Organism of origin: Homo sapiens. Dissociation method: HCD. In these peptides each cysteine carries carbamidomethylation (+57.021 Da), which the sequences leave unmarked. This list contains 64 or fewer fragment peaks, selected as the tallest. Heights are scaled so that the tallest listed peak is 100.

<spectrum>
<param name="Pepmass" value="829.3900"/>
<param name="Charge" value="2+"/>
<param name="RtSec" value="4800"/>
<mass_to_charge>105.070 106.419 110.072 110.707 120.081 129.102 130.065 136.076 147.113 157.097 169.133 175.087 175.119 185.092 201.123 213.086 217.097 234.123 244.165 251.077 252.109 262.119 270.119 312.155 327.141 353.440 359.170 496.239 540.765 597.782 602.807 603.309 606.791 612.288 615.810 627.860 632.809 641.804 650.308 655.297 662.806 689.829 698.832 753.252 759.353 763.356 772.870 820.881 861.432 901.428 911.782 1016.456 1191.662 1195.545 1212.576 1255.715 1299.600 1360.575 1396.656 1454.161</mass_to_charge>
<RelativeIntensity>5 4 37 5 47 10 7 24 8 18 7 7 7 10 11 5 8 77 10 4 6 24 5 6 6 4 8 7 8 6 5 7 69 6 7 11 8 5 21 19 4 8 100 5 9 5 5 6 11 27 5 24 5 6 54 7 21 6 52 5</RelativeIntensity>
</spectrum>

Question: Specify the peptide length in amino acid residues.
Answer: Residue count: 15.

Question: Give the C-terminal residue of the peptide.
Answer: Asparagine, symbol N.

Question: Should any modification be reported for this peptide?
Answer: Modified: yes (deamidation on Q12).

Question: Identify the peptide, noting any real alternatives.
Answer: NFPSPVDAAFRQ[+0.9840]GHN
Assignment confidence: 0.99

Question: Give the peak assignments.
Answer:
- H immonium, 110.072
- F immonium, 120.081
- internal PS-CO, 157.097
- internal PS, 185.092
- a2, 234.123
- y2-H2O, 252.109
- b2, 262.119
- y2, 270.119
- internal PVD, 312.155
- y3, 327.141
- b3, 359.170
- internal PSPVD, 496.239
- y11-H2O^2, 597.782
- y11^2, 606.791
- y5, 612.288
- y12^2, 650.308
- y13-H2O^2, 689.829
- y13^2, 698.832
- y6, 759.353
- b14^2, 763.356
- parent-NH3^2, 820.881
- y8, 901.428
- y9, 1016.456
- y11-NH3, 1195.545
- y11, 1212.576
- y12, 1299.600
- y13, 1396.656

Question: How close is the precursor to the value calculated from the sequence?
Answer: The calculated value is m/z 829.3895, and the resulting error is +0.6 ppm.